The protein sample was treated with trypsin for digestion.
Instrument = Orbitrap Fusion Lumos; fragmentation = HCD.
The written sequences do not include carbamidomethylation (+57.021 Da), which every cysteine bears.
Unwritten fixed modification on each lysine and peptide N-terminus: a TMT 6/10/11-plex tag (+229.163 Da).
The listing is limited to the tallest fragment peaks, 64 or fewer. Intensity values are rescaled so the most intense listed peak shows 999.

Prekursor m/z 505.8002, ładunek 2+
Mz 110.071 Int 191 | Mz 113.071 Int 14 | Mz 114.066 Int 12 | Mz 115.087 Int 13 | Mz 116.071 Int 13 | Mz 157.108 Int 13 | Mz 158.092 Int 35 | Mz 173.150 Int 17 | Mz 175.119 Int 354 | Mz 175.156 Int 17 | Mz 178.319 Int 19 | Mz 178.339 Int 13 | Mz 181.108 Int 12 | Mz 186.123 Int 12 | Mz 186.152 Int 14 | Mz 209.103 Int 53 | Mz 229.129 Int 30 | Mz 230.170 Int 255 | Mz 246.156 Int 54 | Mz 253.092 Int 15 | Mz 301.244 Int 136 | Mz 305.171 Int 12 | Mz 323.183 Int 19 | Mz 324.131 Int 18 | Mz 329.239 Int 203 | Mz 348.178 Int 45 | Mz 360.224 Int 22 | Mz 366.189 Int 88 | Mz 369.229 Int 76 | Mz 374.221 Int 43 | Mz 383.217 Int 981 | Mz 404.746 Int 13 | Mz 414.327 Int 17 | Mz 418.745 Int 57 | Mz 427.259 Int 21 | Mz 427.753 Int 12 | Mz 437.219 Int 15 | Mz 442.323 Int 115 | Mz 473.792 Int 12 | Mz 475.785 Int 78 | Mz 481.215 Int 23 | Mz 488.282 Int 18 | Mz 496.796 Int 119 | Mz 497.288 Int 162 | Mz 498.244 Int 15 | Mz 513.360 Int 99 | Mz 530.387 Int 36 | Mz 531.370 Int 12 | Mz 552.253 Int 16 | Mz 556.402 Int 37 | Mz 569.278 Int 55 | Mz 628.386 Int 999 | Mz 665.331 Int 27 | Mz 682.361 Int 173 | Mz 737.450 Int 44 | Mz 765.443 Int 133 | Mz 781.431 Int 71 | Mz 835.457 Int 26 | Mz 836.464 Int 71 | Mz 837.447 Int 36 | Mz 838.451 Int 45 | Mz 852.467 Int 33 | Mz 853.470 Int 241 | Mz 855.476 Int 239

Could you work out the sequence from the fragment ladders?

In neutral form, the 2+ precursor at m/z 505.8002 has a mass of 1009.586 Da.

y series, C-terminal residue first, counted from water plus a proton (19.018):
y1 175.119: +156.101 = R
y2 246.156: +71.037 = A
y3 383.217: +137.061 = H
y4 498.244: +115.027 = D
y5 569.278: +71.034 = A
y6 682.361: +113.083 = L/I
Delta mass, final y ion to intact peptide (MH+): 328.23 = V with the terminal +229.16

b ions: N-terminus first, starting mass one proton (1.007):
b1 329.239: +328.232 = V with the terminal +229.16
b2 442.323: +113.084 = L/I
b3 513.360: +71.037 = A
b4 628.386: +115.026 = D
b5 765.443: +137.057 = H
MH+ less water exceeds the last b ion by 227.14, corresponding to a gap, perhaps A + R, or L/I + N, or Q + V

The spectrum is assigned to VLADHAR, calculated mass 1009.587 Da. The masses do not tell L from I, so that choice is not read from the ladders.

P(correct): 0.99
Peak assignments: 175.119 = y_1 | 246.156 = y_2 | 383.217 = y_3 | 498.244 = y_4 | 569.278 = y_5 | 682.361 = y_6 | 329.239 = b_1 | 442.323 = b_2 | 513.360 = b_3 | 628.386 = b_4 | 765.443 = b_5 | 418.745 = b_6 2+ | 157.108 = y_1-H2O | 158.092 = y_1-NH3 | 229.129 = y_2-NH3 | 366.189 = y_3-NH3 | 481.215 = y_4-NH3 | 552.253 = y_5-NH3 | 665.331 = y_6-NH3 | 374.221 = b_5-H2O 2+ | 301.244 = a_1 | 414.327 = a_2 | 737.450 = a_5 | 496.796 = parent-H2O 2+ | 497.288 = parent-NH3 2+ | 181.108 = HA-CO internal | 209.103 = HA internal | 253.092 = DH internal | 324.131 = ADH internal | 110.071 = immonium H | 230.170 = cleaved tag